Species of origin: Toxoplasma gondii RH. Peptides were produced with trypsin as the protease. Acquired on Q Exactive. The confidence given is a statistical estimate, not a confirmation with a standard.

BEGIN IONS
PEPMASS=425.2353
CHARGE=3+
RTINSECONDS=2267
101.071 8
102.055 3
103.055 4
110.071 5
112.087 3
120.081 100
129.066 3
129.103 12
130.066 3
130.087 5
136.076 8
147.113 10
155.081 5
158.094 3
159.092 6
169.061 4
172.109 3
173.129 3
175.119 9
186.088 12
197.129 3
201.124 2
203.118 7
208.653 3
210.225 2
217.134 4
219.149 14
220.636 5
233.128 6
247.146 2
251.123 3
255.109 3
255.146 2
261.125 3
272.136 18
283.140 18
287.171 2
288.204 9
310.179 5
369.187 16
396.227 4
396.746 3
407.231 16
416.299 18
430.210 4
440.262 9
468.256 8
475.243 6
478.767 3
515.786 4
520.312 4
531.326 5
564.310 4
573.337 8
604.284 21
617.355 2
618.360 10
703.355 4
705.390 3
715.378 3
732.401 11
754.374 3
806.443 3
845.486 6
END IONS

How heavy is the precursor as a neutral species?
1272.684 Da, the result of (m/z minus 1.00728) times 3.

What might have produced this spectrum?
RDPVTGQLPYK
P(correct): 0.99

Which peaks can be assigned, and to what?
147.113 y1, 310.179 y2, 407.231 y3, 520.312 y4, 705.390 y6, 806.443 y7, 272.136 b2, 369.187 b3, 468.256 b4, 754.374 b7, 129.103 y1-H2O, 130.087 y1-NH3, 255.109 b2-NH3, 440.262 a4, 101.071 imm(Q), 112.087 imm(R-NH3), 136.076 imm(Y)
Likely interfering peptide: FPGQLNSDLRK (3+, m/z 425.57): 416.299 y3, 430.210 b4, 531.326 y4, 618.360 y5, 732.401 y6, 845.486 y7